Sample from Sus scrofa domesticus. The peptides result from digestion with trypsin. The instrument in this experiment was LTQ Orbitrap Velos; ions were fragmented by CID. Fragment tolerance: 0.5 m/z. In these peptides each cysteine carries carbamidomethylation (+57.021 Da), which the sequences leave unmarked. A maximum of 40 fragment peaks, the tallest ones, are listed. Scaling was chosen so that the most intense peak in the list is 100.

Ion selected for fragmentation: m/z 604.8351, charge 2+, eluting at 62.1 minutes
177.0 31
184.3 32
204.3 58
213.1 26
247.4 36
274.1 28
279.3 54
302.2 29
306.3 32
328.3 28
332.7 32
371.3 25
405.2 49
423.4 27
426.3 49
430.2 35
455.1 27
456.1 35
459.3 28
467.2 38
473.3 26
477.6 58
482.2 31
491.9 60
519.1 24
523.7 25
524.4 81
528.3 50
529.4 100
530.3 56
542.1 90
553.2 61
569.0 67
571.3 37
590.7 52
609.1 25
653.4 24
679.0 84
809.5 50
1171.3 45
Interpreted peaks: no assignments
Potential peptides: none found